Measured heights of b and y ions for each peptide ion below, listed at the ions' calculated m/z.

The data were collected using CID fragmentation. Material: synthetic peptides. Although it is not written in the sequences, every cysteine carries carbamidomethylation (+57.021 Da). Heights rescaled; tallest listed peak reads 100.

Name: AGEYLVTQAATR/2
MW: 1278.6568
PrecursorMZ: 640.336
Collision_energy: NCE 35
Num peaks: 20
258.108 7 b3
276.167 27 y2
347.204 24 y3
418.241 44 y4
421.172 15 b4
511.785 9 y9++
534.256 51 b5
546.299 40 y5
576.306 9 y10++
604.817 5 y11++
633.324 18 b6
647.347 96 y6
734.372 19 b7
746.416 100 y7
859.500 41 y8
862.430 26 b8
933.468 27 b9
1004.505 36 b10
1022.563 14 y9
1105.552 10 b11

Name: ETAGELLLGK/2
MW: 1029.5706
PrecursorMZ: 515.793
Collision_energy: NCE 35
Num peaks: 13
204.134 43 y2
231.098 4 b2
317.218 55 y3
400.747 26 y8++
430.302 46 y4
488.199 2 b5
543.386 100 y5
601.283 1 b6
672.429 13 y6
714.367 3 b7
729.451 25 y7
800.488 20 y8
827.451 4 b8

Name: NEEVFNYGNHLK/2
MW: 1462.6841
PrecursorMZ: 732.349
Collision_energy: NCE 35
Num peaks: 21
244.093 14 b2
260.197 3 y2
373.135 34 b3
397.256 4 y3
472.204 18 b4
496.751 3 y8++
511.299 7 y4
546.285 3 y9++
568.320 26 y5
602.755 2 b10++
610.807 22 y10++
619.272 5 b5
675.328 8 y11++
845.426 41 y7
896.378 9 b7
992.495 100 y8
1067.443 1 b9
1091.563 37 y9
1204.502 8 b10
1220.606 19 y10
1317.586 11 b11